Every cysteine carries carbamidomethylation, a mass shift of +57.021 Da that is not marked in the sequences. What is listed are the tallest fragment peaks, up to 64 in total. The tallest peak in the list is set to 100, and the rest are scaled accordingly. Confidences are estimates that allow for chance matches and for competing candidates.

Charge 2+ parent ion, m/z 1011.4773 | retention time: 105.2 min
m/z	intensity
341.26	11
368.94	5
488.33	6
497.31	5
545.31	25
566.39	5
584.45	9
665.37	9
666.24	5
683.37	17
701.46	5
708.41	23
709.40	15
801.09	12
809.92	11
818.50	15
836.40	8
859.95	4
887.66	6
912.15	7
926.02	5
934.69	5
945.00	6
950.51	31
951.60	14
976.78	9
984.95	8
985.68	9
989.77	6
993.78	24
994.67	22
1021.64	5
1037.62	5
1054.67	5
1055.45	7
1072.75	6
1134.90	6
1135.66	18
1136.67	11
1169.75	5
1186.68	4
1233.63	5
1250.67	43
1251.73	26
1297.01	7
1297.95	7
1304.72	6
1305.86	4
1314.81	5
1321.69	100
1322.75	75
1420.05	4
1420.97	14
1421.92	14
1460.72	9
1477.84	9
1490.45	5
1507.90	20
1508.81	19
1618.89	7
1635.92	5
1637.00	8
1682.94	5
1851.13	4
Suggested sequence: EASVQSVADNANQYGFWK[Label:13C(6)15N(2)]
Reliability: 0.99
Not ruled out: -
Modified residues: a heavy SILAC label on K18
Elemental formula: C83[13C]6H128N22[15N]2O30
Monoisotopic mass: 2020.9370 Da
Precursor mass error: +1.5 ppm
Backbone bonds with an ion: 12 of 17
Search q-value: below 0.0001
Source protein: Uncharacterized protein (NWMN_0039, A0A0H3K673)
Location: 825-842
Observed mass: 2020.940 Da
Matched peaks: 341.26 -> y2 +WK[Label:13C(6)15N(2)], 488.33 -> y3 +F, 545.31 -> y4 +G, 708.41 -> y5 +Y, 836.40 -> y6 +Q, 950.51 -> y7 +N, 1021.64 -> y8 +A, 1135.66 -> y9 +N, 1250.67 -> y10 +D, 1321.69 -> y11 +A, 1507.90 -> y13 +SV, 1635.92 -> y14 +Q, 701.46 -> b7, 887.66 -> b9 +AD, 1072.75 -> b11 +NA, 1186.68 -> b12 +N, 1314.81 -> b13 +Q, 1477.84 -> b14 +Y, 1233.63 -> y10-17, 1304.72 -> y11-17, 1618.89 -> y14-17, 497.31 -> b5-18, 584.45 -> b6-18, 683.37 -> b7-18, 1054.67 -> b11-18, 1055.45 -> b11-17, 1460.72 -> b14-17, 818.50 -> y6-18 or y14^2, 951.60 -> y7+i, 1136.67 -> y9+i, 1251.73 -> y10+i, 1305.86 -> y11-17+i, 1322.75 -> y11+i, 1508.81 -> y13+i

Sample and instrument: Sample origin: Staphylococcus aureus subsp. aureus str. Newman. The digesting enzyme was trypsin. Method used for fragmentation: CID. Fragment masses are of low resolution, good to about 0.5 m/z.